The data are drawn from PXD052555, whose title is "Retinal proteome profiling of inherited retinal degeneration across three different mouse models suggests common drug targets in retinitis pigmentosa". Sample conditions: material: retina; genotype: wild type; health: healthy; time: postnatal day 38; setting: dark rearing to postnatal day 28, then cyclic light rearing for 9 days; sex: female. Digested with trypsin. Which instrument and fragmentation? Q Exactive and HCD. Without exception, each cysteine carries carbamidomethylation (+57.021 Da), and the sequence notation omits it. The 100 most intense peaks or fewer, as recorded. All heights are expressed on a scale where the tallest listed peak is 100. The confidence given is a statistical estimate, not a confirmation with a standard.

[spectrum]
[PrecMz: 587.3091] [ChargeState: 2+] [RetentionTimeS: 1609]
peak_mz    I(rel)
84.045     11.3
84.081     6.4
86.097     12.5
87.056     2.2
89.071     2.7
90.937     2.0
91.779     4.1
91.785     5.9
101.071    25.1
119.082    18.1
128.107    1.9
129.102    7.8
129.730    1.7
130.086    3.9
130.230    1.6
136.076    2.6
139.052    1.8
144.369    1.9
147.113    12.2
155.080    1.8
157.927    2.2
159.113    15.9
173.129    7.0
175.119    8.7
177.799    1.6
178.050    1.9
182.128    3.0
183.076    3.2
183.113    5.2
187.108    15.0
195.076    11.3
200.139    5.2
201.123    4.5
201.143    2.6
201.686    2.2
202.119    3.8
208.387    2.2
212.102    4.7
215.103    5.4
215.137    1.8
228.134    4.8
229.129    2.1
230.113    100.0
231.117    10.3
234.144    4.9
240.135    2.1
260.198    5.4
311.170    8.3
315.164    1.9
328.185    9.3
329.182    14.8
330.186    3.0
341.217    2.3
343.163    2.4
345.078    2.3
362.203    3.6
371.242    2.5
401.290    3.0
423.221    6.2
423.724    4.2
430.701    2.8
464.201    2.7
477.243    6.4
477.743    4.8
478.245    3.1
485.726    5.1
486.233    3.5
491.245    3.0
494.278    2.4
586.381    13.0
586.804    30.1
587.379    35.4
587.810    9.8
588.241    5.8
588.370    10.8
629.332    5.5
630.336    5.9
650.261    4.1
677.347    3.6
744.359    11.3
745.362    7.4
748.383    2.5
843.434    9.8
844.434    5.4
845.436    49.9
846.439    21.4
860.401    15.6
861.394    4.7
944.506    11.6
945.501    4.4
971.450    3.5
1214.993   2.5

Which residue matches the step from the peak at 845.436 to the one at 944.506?
The gap amounts to 99.070; the matching residue is valine (V) at residue mass 99.068.

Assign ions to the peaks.
  147.113 y1
  362.203 y3
  491.245 y4
  677.347 y6
  748.383 y7
  845.436 y8
  423.221 y8 2+
  944.506 y9
  230.113 b2
  329.182 b3
  129.102 y1-H2O
  130.086 y1-NH3
  212.102 b2-H2O
  311.170 b3-H2O
  202.119 a2
  159.113 int SV-CO
  187.108 int SV
  200.139 int QV-CO
  228.134 int QV
  84.045 Imm-E-H2O
  84.081 Imm-K-NH3
  101.071 Imm-Q
  231.117 b2 13C
  330.186 b3 13C
  423.724 y8 2+ 13C
  846.439 y8 13C
  945.501 y9 13C

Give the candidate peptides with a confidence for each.
TQVPASVESQK
Probability: 99%

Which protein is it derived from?
BBSome complex member BBS4 (Bbs4, Q8C1Z7), residues 10 to 20.

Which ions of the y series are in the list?
y1, y3, y4, y6, y7, y8 and y9.

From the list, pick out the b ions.
b2 and b3.